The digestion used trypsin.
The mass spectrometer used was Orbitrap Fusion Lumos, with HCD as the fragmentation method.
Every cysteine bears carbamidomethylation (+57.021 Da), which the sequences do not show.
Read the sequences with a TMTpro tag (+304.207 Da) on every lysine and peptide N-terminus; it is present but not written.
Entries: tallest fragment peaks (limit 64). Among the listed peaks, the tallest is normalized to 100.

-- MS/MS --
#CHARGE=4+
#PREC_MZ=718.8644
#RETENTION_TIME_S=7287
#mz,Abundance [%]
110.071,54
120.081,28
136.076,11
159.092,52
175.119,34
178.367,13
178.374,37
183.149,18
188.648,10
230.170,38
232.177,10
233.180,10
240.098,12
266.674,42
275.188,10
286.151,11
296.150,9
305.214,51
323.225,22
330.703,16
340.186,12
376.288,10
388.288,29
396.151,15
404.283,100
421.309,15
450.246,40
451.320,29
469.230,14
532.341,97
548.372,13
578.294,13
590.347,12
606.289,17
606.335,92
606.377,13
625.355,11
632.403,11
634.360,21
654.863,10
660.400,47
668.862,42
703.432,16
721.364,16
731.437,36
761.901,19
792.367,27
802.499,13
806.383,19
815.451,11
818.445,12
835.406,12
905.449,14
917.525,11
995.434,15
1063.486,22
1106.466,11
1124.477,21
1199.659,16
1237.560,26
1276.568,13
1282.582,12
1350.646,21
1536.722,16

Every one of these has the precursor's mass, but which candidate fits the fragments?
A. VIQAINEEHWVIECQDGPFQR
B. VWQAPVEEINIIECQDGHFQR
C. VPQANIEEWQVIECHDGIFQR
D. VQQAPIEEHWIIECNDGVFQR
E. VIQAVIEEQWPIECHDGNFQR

D

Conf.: 99%
What each peak is: 404.283 = b1, 532.341 = b2, 606.335 = y5, 110.071 = immonium H, 159.092 = immonium W, 305.214 = whole tag, 660.400 = b3, 668.862 = b9 2+, 450.246 = y3, 731.437 = b4, 175.119 = y1, 120.081 = immonium F, 792.367 = internal-PIEEHW, 1237.560 = y10, 1350.646 = y11, 1124.477 = y9, 761.901 = b10 2+, 606.289 = internal-PIEEH, 1199.659 = b8, 1536.722 = y12, 721.364 = y6, 995.434 = y8, 396.151 = internal-EEH, 469.230 = internal-PIEE, 818.445 = b11 2+, 835.406 = y7, 340.186 = internal-PIE, 286.151 = y2-NH3, 1106.466 = y9-H2O, 632.403 = a3, 376.288 = a1